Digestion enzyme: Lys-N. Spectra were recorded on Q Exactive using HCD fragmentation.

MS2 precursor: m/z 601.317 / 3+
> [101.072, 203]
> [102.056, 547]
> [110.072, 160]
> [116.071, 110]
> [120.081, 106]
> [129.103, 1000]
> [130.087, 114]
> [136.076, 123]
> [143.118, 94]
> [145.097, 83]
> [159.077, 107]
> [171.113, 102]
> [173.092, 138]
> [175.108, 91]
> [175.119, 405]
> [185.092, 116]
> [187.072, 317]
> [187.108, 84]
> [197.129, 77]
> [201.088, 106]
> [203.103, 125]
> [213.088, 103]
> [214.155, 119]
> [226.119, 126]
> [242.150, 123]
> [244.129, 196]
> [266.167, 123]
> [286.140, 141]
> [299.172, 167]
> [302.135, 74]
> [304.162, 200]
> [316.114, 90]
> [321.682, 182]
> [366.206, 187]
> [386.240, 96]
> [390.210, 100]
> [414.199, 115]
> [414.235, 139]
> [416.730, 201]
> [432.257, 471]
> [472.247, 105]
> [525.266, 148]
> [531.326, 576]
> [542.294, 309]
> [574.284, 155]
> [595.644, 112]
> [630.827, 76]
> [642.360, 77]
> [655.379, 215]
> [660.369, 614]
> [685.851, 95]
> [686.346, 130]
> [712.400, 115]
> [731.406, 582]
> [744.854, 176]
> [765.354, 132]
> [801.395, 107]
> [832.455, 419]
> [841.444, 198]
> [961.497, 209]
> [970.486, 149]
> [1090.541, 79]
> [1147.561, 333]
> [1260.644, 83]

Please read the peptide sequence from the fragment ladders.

The neutral mass is 1800.929 Da for the 3+ precursor at m/z 601.317.

y series | from C-terminus | start H2O + H+ (19.018):
y1 175.119: +156.101 = R
y2 304.162: +129.043 = E
y3 432.257: +128.095 = K
y4 531.326: +99.069 = V
y5 660.369: +129.043 = E
y6 731.406: +71.037 = A
y7 832.455: +101.049 = T
y8 961.497: +129.042 = E
y9 1090.541: +129.044 = E
y10 1147.561: +57.020 = G
y11 1260.644: +113.083 = L/I
Beyond the last y ion, up to the whole peptide (MH+): 541.29 = an unread stretch

b ions: N-terminus first, starting mass one proton (1.007):
b2 244.129: +243.122 = possibly D + K, or R + S (order not shown)
b4 414.235: +170.106 = possibly A + V, or G + L/I (order not shown)
b5 542.294: +128.059 = Q
b6 655.379: +113.085 = L/I
b7 712.400: +57.021 = G
b8 841.444: +129.044 = E
b9 970.486: +129.042 = E

These singly charged ions give only part of the sequence: [243.122 Da][170.106 Da]QLGEETAEVKER. L is written for L/I.

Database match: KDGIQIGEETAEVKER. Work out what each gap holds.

243.122 Da is KD, whose residues add up to 243.122.
170.106 Da is GI, whose residues add up to 170.106.
Its calculated mass is 1800.922 Da, and the precursor gives 1800.929.

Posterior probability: 99%
Peak annotations: immonium Q at 101.072, immonium E at 102.056, internal GI-CO at 143.118, internal TA-CO at 145.097, internal GE-CO at 159.077, internal GI at 171.113, internal TA at 173.092, y1 at 175.119, internal GE at 187.072, internal AE at 201.088, internal IQ-CO at 214.155, b2-H2O at 226.119, internal IQ at 242.150, b2 at 244.129, y4++ at 266.167, internal DGI at 286.140, internal GIQ at 299.172, internal ETA at 302.135, y2 at 304.162, internal GEE at 316.114, y5-H2O++ at 321.682, y6++ at 366.206, a4 at 386.240, internal DGIQ at 414.199, b4 at 414.235, y7++ at 416.730, y3 at 432.257, y8-H2O++ at 472.247, b5-NH3 at 525.266, y4 at 531.326, b5 at 542.294, y10++ at 574.284, parent-NH3+++ at 595.644, y11++ at 630.827, y5-H2O at 642.360, b6 at 655.379, y5 at 660.369, b13++ at 685.851, y12-NH3++ at 686.346, b7 at 712.400, y6 at 731.406, y7 at 832.455, b8 at 841.444, y8 at 961.497, b9 at 970.486, y9 at 1090.541, y10 at 1147.561, y11 at 1260.644